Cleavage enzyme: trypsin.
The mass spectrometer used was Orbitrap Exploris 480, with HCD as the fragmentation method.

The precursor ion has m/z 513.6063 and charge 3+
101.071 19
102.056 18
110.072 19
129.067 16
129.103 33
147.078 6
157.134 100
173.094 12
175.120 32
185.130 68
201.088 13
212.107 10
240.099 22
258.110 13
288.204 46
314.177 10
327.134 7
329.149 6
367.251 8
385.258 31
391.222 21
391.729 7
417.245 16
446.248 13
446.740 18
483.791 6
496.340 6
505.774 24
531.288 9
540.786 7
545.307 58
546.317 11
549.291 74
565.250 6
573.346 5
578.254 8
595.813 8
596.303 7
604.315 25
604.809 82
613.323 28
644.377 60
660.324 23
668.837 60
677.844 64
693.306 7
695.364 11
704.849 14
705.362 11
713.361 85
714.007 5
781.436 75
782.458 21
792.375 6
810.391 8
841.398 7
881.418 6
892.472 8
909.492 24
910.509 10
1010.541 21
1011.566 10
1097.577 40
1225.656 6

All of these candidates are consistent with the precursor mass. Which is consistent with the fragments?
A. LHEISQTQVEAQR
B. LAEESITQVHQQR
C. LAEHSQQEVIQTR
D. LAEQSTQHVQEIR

D = LAEQSTQHVQEIR.

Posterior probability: 99%
Identified fragments:
175.120	y_1
288.204	y_2
417.245	y_3
545.307	y_4
644.377	y_5
781.436	y_6
391.222	y_6 2+
909.492	y_7
1010.541	y_8
505.774	y_8 2+
1097.577	y_9
549.291	y_9 2+
613.323	y_10 2+
677.844	y_11 2+
713.361	y_12 2+
185.130	b_2
892.472	y_7-NH3
446.248	y_7-H2O 2+
446.740	y_7-NH3 2+
604.315	y_10-H2O 2+
604.809	y_10-NH3 2+
668.837	y_11-H2O 2+
704.849	y_12-NH3 2+
157.134	a_2
173.094	int AE-CO
201.088	int AE
240.099	int EQ-H2O
258.110	int EQ
329.149	int AEQ
101.071	imm. Q
102.056	imm. E
110.072	imm. H